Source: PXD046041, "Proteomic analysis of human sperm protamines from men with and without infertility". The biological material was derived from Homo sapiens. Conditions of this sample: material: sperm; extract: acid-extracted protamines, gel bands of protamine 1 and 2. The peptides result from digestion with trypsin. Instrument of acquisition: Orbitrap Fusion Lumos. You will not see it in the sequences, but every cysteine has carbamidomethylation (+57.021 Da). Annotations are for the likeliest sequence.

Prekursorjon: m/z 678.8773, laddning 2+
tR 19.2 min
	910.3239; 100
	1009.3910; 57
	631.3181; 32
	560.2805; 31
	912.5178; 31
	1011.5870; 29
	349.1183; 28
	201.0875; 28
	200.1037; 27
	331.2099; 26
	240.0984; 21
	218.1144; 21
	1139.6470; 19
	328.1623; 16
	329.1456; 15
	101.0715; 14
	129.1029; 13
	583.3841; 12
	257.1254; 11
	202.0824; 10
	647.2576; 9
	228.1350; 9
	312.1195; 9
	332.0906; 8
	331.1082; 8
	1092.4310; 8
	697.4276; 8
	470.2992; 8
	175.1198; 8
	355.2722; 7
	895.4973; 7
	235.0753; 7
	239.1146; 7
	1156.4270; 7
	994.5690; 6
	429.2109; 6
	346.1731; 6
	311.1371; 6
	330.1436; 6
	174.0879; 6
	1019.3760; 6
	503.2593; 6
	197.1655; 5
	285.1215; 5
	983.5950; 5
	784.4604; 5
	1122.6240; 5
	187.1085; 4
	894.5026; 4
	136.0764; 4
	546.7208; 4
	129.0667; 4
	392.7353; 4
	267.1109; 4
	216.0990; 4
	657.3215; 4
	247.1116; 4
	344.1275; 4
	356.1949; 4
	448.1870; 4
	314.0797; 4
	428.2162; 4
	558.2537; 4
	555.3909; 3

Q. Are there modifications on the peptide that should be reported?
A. The answer is no.

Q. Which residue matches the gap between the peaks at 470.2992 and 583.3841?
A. The match is leucine or isoleucine (L/I): gap 113.0849, residue mass 113.0841.

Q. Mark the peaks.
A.
mz,ion
218.1144,y2
346.1731,y3
355.2722,b3
470.2992,b4
583.3841,b5
697.4276,b6
784.4604,b7
392.7353,b7^2+
912.5178,b8
1011.5870,b9
1139.6470,b10
200.1037,y2-18
201.0875,y2-17
328.1623,y3-18
329.1456,y3-17
428.2162,y4-17
894.5026,b8-18
895.4973,b8-17
994.5690,b9-17
1122.6240,b10-17
555.3909,a5
983.5950,a9
330.1436,internal-NSQ
356.1949,internal-QVQ
429.2109,internal-NSQV
101.0715,immonium Q

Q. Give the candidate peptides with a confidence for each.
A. KILDINSQVQQA
Estimated confidence: secure

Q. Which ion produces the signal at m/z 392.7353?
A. The peak at m/z 392.7353 belongs to b7^2+, i.e. the first 7 residues (KILDINS), charge 2+.

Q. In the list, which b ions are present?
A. b3, b4, b5, b6, b7, b8, b9 and b10.

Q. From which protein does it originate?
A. Sperm equatorial segment protein 1 (SPESP1, Q6UW49), residues 229 to 240.